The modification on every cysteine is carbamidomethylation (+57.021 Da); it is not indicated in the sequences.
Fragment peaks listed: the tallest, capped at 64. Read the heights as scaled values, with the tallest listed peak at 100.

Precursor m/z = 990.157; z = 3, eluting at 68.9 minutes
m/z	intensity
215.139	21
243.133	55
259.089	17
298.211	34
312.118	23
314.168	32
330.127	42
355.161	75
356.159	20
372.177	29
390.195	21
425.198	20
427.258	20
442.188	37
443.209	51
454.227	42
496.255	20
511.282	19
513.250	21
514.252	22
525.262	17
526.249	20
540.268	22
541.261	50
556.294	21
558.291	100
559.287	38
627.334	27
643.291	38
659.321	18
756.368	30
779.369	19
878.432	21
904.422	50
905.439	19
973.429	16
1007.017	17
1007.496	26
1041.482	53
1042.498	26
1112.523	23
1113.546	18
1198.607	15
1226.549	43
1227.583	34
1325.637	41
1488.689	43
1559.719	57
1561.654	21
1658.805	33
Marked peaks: 390.195 is y3 +NEK; 558.291 is y5 +PA; 659.321 is y6 +T; 904.422 is y9 +GTS; 1041.482 is y10 +H; 1112.523 is y11 +A; 1226.549 is y12 +N; 1325.637 is y13 +V; 1488.689 is y14 +Y; 1559.719 is y15 +A; 1658.805 is y16 +V; 298.211 is b3 +LAL; 427.258 is b4 +E; 556.294 is b5 +E; 627.334 is b6 +A; 756.368 is b7 +E; 540.268 is y5-18; 541.261 is y5-17; 312.118 is internal EEA-18; 314.168 is internal ALE; 330.127 is internal EEA; 355.161 is internal PEQ; 372.177 is internal LEE; 442.188 is internal SPEQ; 443.209 is internal ALEE; 454.227 is internal PEQV; 525.262 is internal PEQVA
Peptide call: LALEEAEISPEQVAYVNAHGTSTPANEK [confident, 99%]
Modified residues: none; Monoisotopic mass: 2967.4462 Da; Share of listed intensity explained: 66%; Organism: Streptococcus pneumoniae; Neutral mass: 2967.449 Da; Residues whose order the peaks leave open: L1-L3, I8-Q12, G20-S22, P24-A25, N26-K28

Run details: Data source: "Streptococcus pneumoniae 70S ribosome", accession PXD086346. Taxonomy: Streptococcus pneumoniae TIGR4. Experimental condition: strain: TIGR4; material: purified 70S ribosome; extract: in-gel trypsin digest, three gel slices. Digestion protease: trypsin. Acquisition was done on Q Exactive HF.